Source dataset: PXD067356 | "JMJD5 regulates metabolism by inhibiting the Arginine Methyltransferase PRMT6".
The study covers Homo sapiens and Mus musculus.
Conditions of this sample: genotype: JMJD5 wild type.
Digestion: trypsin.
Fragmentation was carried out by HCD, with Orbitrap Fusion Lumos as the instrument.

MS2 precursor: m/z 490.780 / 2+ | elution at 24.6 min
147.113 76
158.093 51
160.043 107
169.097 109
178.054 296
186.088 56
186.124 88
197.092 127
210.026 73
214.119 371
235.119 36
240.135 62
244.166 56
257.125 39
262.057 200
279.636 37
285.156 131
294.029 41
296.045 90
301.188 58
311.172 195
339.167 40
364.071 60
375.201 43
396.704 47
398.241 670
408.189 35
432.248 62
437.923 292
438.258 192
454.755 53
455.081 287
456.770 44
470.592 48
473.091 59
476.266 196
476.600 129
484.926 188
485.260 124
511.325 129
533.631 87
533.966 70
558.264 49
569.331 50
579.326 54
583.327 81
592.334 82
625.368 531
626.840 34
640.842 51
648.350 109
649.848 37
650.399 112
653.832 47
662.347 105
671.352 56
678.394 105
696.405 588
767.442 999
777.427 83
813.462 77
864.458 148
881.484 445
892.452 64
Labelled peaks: [(147.113, "y1"), (244.166, "y2"), (301.188, "y3"), (398.241, "y4"), (511.325, "y5"), (625.368, "y6"), (696.405, "y7"), (767.442, "y8"), (881.484, "y9"), (214.119, "b2"), (285.156, "b3"), (864.458, "y9-NH3"), (197.092, "b2-NH3"), (339.167, "b4-NH3"), (186.124, "a2"), (158.093, "internal NA-CO"), (186.088, "internal NA"), (257.125, "internal NAA")]
Shortlist:
- VNAANLPGPK (prob. 99%)
Formula: C43H73N13O13; Calculated mass: 979.5451 Da; Bond coverage: 9 of 9; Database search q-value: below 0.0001; Protein: Terminal uridylyltransferase 4 (TUT4, Q5TAX3); Position in protein: 75-84